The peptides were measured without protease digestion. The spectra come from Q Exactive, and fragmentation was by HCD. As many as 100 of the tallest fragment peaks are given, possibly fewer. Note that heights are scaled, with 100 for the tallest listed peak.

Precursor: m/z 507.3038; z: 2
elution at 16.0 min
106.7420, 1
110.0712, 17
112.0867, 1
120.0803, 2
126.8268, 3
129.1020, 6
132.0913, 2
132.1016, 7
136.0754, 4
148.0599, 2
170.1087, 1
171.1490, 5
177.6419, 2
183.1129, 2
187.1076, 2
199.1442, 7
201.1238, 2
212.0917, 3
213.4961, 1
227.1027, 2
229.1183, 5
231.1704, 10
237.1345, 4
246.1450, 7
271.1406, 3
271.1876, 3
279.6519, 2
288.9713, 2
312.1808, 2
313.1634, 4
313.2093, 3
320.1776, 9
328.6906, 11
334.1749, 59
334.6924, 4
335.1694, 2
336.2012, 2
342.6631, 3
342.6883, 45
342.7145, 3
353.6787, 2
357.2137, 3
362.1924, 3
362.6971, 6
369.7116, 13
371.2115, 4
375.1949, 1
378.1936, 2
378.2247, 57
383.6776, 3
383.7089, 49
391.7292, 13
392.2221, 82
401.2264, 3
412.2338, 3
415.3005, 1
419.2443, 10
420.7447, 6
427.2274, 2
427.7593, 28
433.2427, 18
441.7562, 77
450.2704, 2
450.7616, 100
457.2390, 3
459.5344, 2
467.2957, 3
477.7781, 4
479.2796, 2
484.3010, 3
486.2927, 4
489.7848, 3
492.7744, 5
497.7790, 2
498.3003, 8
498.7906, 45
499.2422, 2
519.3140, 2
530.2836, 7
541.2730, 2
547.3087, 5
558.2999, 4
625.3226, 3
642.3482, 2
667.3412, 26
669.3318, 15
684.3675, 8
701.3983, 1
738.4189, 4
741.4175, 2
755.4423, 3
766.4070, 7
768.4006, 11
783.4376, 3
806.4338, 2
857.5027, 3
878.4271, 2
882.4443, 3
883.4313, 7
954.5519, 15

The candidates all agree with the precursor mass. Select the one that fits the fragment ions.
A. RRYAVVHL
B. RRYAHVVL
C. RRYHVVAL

Candidate B.

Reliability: 0.98
Explained peaks:
132.1016	y1
231.1704	y2
467.2957	y4
701.3983	y6
857.5027	y7
313.2093	b2
547.3087	b4
684.3675	b5
342.6883	b5^2
783.4376	b6
392.2221	b6^2
441.7562	b7^2
530.2836	b4-NH3
667.3412	b5-NH3
334.1749	b5-NH3^2
766.4070	b6-NH3
383.7089	b6-NH3^2
433.2427	b7-NH3^2
519.3140	a4
755.4423	a6
498.3003	parent-H2O^2
498.7906	parent-NH3^2
171.1490	internal VV-CO
199.1442	internal VV
237.1345	internal HV
336.2012	internal HVV
110.0712	Imm-H
112.0867	Imm-R-NH3
136.0754	Imm-Y
Likely co-fragmented peptide: KPNSNQVNL [z=2] - y2 246.1450, b4 427.2274, b5 541.2730, b6 669.3318, b7 768.4006, b8 882.4443